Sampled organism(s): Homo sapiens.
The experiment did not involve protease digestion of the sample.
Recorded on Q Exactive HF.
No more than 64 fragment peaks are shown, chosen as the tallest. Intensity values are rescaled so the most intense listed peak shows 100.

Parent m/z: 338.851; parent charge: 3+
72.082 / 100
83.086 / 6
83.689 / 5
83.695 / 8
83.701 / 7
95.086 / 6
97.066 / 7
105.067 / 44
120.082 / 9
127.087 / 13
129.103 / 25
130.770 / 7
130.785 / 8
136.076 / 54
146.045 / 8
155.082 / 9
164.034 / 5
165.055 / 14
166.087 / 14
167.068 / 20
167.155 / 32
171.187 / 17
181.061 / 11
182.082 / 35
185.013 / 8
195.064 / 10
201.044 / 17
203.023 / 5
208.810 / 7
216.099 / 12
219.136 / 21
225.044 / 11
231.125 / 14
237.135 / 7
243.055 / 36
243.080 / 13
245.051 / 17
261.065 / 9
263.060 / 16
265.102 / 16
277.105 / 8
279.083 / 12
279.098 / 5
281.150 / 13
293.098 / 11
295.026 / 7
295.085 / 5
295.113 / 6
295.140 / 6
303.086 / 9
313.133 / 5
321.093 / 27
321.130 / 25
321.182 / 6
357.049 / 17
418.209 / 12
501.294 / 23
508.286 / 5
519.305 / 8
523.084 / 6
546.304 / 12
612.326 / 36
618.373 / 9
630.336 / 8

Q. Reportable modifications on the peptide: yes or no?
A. No, none.

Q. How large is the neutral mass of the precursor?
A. 1013.531 Da, which is the difference m/z − 1.00728 multiplied by 3.

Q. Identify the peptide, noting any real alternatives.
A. SQGPVKHVY
Confidence: high, 99%
Also possible: none

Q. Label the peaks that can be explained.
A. imm V 72.082, imm Y 136.076, y1 182.082, y2 281.150, y3 418.209, b2 216.099, y4 546.304

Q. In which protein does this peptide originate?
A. BTB/POZ domain-containing protein KCTD2 (KCTD2, Q14681), residues 179 to 187.

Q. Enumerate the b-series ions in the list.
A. b2.

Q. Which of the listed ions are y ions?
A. y1, y2, y3 and y4.